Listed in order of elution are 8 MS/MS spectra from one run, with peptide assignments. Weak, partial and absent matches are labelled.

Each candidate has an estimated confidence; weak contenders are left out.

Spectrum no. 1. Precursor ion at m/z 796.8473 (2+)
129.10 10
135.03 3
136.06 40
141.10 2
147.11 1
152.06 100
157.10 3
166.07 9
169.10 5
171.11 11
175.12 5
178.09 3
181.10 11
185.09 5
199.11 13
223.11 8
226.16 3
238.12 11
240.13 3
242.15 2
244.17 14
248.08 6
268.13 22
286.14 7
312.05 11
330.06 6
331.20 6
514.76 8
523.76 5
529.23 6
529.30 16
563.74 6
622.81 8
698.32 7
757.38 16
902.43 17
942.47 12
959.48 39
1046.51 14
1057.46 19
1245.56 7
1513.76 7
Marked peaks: 147.11 (y1), 244.17 (y2), 331.20 (y3), 529.30 (y5), 1057.46 (y9), 529.23 (y9++), 129.10 (y1-H2O), 226.16 (y2-H2O), 959.48 (y9-H3PO4), 1046.51 (y10-H3PO4), 523.76 (y10-H3PO4++), 563.74 (y10-H2O++), 622.81 (y12-H3PO4++), 223.11 (a2), 268.13 (int SPT-H2O), 286.14 (int SPT)
Potential peptides:
#1 YSPTSPTYS(ph)PTSPK (85%)
#2 YSPTSPT(ph)YSPTSPK (10%)
PTMs: phosphorylation on S9

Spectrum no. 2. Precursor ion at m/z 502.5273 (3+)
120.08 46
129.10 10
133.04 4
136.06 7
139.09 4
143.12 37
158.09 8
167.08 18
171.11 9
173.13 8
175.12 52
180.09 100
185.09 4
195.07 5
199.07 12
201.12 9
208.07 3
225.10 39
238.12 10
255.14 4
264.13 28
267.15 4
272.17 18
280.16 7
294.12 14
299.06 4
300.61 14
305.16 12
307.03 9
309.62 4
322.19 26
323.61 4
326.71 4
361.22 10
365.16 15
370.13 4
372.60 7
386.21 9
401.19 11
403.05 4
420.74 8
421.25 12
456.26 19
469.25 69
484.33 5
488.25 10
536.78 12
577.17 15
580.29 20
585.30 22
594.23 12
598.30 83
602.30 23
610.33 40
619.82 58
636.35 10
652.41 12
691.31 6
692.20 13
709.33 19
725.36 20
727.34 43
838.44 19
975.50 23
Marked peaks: 175.12 (y1), 322.19 (y2), 469.25 (y3), 598.30 (y4), 727.34 (y5), 225.10 (b2), 577.17 (b5), 692.20 (b6), 158.09 (y1-NH3), 305.16 (y2-NH3), 580.29 (y4-H2O), 709.33 (y5-H2O), 294.12 (b3-H3PO4), 365.16 (b4-H3PO4), 594.23 (b6-H3PO4), 120.08 (F immonium)
Potential peptides:
#1 SHS(ph)ANDSEEFFR (99%)
PTMs: phosphorylation on S3

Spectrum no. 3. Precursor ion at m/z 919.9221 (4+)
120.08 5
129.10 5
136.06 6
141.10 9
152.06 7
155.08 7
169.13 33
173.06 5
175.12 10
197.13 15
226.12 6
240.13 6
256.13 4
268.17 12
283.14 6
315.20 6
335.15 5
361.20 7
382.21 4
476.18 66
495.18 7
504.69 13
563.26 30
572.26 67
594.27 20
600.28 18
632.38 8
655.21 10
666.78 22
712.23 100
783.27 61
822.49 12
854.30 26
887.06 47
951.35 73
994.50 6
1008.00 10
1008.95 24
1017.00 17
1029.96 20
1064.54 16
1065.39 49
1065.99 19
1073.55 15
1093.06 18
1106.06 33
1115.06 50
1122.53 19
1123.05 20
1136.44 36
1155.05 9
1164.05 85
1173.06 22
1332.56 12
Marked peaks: 175.12 (y1), 335.15 (y2), 495.18 (y3), 655.21 (y4), 712.23 (y5), 783.27 (y6), 854.30 (y7), 951.35 (y8), 476.18 (y8++), 504.69 (y9++), 1065.39 (y10), 1136.44 (y11), 1332.56 (y13), 666.78 (y13++), 1065.99 (b20++), 1122.53 (b21++), 1173.06 (b22++), 1017.00 (b20-H3PO4++), 1073.55 (b21-H3PO4++), 1164.05 (b22-H2O++), 155.08 (int GP), 197.13 (int PV), 226.12 (int GPA), 240.13 (int PAA), 268.17 (int PVA), 283.14 (int AGGP), 382.21 (int PVAGG)
Potential peptides:
#1 KLQLGTSQEGQGQTAS(ph)HGELLTPVAGGPAAGC(cam)C(cam)C(cam)R (35%)
#2 KLQLGTS(ph)QEGQGQTASHGELLTPVAGGPAAGC(cam)C(cam)C(cam)R (20%)
#3 KLQLGTSQEGQGQT(ph)ASHGELLTPVAGGPAAGC(cam)C(cam)C(cam)R (20%)
#4 KLQLGT(ph)SQEGQGQTASHGELLTPVAGGPAAGC(cam)C(cam)C(cam)R (15%)

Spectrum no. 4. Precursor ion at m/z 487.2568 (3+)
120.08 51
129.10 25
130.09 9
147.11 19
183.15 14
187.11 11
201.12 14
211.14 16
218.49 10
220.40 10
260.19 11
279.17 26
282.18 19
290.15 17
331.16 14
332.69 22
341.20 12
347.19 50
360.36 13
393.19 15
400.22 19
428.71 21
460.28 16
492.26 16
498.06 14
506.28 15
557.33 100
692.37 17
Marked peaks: 147.11 (y1), 347.19 (y3), 460.28 (y4), 557.33 (y5), 279.17 (y5++), 201.12 (b2), 129.10 (y1-H2O), 130.09 (y1-NH3), 492.26 (b5-H3PO4), 290.15 (b6-H3PO4++), 692.37 (b7-H3PO4), 183.15 (int LP-CO), 211.14 (int LP), 282.18 (int PLA)
Potential peptides:
#1 SLT(ph)AHSLLPLAEK (45%)
#2 SLTAHS(ph)LLPLAEK (45%)
#3 S(ph)LTAHSLLPLAEK (10%)

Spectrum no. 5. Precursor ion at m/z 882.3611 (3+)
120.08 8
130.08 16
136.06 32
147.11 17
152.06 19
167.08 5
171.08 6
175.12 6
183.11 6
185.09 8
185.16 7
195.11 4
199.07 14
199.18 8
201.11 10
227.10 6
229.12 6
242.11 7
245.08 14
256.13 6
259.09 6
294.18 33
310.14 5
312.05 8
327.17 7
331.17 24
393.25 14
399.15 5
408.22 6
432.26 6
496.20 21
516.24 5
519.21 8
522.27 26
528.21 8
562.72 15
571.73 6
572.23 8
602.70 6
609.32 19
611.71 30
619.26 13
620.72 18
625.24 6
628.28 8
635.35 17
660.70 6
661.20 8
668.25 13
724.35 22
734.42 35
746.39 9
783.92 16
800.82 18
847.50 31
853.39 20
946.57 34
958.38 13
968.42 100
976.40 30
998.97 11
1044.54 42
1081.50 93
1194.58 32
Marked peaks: 147.11 (y1), 294.18 (y2), 393.25 (y3), 609.32 (y5), 724.35 (y6), 853.39 (y7), 968.42 (y8), 1081.50 (y9), 1194.58 (y10), 331.17 (b3), 130.08 (y1-NH3), 628.28 (b6-H3PO4), 620.72 (b12-H3PO4++), 660.70 (b12-H2O++), 661.20 (b12-NH3++), 229.12 (int LD), 245.08 (int DE), 120.08 (F immonium)
Potential peptides:
#1 SSRPS(ph)MDS(ph)EGGSLLLDEDSEVFK (35%)
#2 SSRPS(ph)MDSEGGS(ph)LLLDEDSEVFK (35%)
#3 SSRPSMDS(ph)EGGS(ph)LLLDEDSEVFK (20%)

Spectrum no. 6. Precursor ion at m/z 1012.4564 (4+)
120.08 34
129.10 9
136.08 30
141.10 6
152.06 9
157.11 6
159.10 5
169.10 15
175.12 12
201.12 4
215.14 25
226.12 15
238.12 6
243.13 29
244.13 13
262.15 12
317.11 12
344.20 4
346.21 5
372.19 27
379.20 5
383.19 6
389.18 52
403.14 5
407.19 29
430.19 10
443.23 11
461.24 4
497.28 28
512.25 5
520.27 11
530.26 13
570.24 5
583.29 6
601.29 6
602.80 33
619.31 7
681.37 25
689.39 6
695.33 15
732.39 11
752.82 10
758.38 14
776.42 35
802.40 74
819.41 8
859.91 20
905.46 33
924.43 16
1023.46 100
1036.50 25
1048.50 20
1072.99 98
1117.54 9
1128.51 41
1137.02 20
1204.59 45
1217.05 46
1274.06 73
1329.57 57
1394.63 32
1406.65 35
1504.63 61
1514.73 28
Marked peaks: 175.12 (y1), 262.15 (y2), 689.39 (y6), 776.42 (y7), 905.46 (y8), 1036.50 (y9), 1204.59 (y11), 602.80 (y11++), 802.40 (y15++), 859.91 (y16++), 924.43 (y17++), 243.13 (b2), 461.24 (b4), 619.31 (b6), 732.39 (b7), 1048.50 (b10), 157.11 (y1-H2O), 344.20 (y3-NH3), 1023.46 (y19-H3PO4++), 1072.99 (y20-H3PO4++), 1137.02 (y21-H3PO4++), 1217.05 (y22-H3PO4++), 1274.06 (y23-H3PO4++), 1394.63 (y25-H3PO4++), 372.19 (b3-H2O), 443.23 (b4-H2O), 530.26 (b5-H2O), 601.29 (b6-H2O), 215.14 (a2), 141.10 (int PA-CO), 169.10 (int PA), 201.12 (int LS), 317.11 (int SND), 403.14 (int QNC(cam)), 430.19 (int LSND), 120.08 (F immonium)
Potential peptides:
#1 ELFASALSNDLLQNC(cam)QVS(ph)EEDGRGEPAMESSQIVSR (99%)
PTMs: carbamidomethylation on C15 and phosphorylation on S18

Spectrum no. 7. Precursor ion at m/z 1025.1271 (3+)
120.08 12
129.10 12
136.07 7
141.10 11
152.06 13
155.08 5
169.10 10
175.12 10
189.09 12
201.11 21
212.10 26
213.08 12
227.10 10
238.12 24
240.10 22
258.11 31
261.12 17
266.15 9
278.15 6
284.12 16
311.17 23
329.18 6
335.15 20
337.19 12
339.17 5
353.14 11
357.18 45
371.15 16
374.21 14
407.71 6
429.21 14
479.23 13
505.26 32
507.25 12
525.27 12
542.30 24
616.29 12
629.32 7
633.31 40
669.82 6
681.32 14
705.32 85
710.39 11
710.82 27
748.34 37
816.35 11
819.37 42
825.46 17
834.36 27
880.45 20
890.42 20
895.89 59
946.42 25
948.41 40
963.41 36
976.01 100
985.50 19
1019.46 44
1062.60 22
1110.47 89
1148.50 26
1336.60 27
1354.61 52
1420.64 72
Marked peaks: 278.15 (y2), 479.23 (y4), 705.32 (y6), 834.36 (y7), 963.41 (y8), 1110.47 (y9), 1420.64 (y12), 710.82 (y12++), 895.89 (y16++), 946.42 (y17++), 189.09 (b2), 129.10 (y1-H2O), 816.35 (y7-H2O), 258.11 (b3-H3PO4), 357.18 (b4-H3PO4), 525.27 (b6-H3PO4), 985.50 (b10-H3PO4), 1019.46 (precursor-NH3+++), 141.10 (int PA-CO), 169.10 (int PA), 212.10 (int PN), 213.08 (int PD), 227.10 (int EP), 261.12 (int PY), 266.15 (int PAP), 284.12 (int PDA), 311.17 (int PNV), 371.15 (int PDAS), 374.21 (int PYI), 429.21 (int PAPY), 542.30 (int PAPYI), 629.32 (int PAPYIS), 120.08 (F immonium)
Potential peptides:
#1 STS(ph)VPAPYISVTPDASPNVFEEPESNMK (65%)
#2 STSVPAPYIS(ph)VTPDASPNVFEEPESNMK (15%)
#3 S(ph)TSVPAPYISVTPDASPNVFEEPESNMK (10%)

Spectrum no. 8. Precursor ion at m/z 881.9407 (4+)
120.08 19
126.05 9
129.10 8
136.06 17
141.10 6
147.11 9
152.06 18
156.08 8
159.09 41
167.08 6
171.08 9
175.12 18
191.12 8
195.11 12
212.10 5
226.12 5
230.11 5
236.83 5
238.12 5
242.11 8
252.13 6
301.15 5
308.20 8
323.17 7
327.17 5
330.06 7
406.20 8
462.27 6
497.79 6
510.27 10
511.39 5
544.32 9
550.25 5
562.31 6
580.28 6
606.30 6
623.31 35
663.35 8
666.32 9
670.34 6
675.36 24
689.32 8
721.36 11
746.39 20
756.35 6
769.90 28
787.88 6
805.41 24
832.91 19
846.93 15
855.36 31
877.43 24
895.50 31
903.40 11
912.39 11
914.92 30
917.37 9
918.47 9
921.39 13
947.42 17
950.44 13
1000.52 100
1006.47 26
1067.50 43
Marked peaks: 175.12 (y1), 544.32 (y4), 675.36 (y5), 746.39 (y6), 877.43 (y7), 1006.47 (y8), 721.36 (y13++), 769.90 (y14++), 846.93 (y16++), 1000.52 (y19++), 903.40 (b9), 580.28 (y10-NH3++), 510.27 (b6-H3PO4), 805.41 (b9-H3PO4), 252.13 (int PGP), 301.15 (int QTA), 308.20 (int PPL), 323.17 (int PPQ), 327.17 (int PQT), 462.27 (int PPLPG), 623.31 (int PPQTAQ)
Potential peptides:
#1 AAGQVT(ph)PPTPPQTAQPPLPGPPPAAVEMAMQIQR (75%)
#2 AAGQVTPPT(ph)PPQTAQPPLPGPPPAAVEMAMQIQR (15%)

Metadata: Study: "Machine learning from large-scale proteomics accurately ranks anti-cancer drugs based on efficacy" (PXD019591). The sample is from Homo sapiens. Experimental condition: material: cancer cell line. Proteins were digested with trypsin. Acquired on Q Exactive Plus.